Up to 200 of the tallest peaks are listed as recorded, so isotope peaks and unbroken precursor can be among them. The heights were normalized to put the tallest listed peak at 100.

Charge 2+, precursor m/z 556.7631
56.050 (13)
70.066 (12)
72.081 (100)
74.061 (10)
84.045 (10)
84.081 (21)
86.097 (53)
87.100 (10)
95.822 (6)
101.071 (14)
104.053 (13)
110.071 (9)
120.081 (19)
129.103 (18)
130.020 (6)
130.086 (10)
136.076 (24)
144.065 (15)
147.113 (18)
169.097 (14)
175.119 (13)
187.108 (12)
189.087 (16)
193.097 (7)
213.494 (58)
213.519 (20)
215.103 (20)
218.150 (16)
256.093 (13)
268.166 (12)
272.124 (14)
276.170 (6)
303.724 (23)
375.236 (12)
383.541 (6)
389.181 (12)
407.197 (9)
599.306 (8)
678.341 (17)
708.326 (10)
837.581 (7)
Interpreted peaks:
mz,ion
72.081,immonium V
74.061,immonium T
136.076,immonium Y
175.119,y1
187.108,a2
215.103,b2
272.124,b3
276.170,y2
375.236,y3
678.341,y6
Candidate sequences:
1. VDGYTSDVTR, high
Elemental formula: C46H73N13O19
Monoisotopic mass: 1111.5146 Da
Mass error: -2.6 ppm
Bonds covered: 6 of 9
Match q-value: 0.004
Observed mass: 1111.512 Da
Residues whose order the peaks leave open: V1-D2, T5-D7

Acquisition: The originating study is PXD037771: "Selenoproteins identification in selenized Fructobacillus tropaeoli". Derived from Fructobacillus tropaeoli. The protease used was trypsin. Instrument used: Q Exactive HF. Fragmentation used: HCD.